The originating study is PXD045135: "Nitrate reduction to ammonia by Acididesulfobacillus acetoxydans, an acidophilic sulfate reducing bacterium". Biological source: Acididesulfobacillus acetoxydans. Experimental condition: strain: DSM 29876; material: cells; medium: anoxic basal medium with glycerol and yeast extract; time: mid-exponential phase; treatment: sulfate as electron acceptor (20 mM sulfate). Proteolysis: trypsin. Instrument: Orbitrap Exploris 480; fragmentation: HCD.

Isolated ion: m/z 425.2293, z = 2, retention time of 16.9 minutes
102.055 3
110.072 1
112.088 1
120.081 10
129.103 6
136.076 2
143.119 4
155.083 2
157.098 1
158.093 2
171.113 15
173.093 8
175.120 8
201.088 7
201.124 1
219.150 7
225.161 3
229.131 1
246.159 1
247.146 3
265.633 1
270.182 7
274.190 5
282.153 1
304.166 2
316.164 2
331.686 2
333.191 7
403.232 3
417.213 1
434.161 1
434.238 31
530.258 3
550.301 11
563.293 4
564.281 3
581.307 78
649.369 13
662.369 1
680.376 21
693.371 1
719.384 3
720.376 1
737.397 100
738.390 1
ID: AEVFEVR
Reliability: near certain, 99%
Elemental formula: C38H60N10O12
Calculated mass: 848.4392 Da
Error: +5.7 ppm
Explained intensity: 18%
Bonds covered: 5 of 6
Protein's organism: Acididesulfobacillus acetoxydans
Precursor neutral mass: 848.444 Da
Order not shown by the fragments: A1-E2
What each peak is: 102.06 E immonium, 112.09 R-NH3 immonium, 120.08 F immonium, 158.09 y1-NH3, 173.09 a2, 175.12 y1, 201.09 b2, 274.19 y2, 403.23 y3, 550.30 y4, 649.37 y5
Likely also present: IGVFTSAR (2+), giving 171.11 b2, 246.16 y2, 270.18 b3, 333.19 y3, 434.24 y4, 581.31 y5, 680.38 y6, 737.40 y7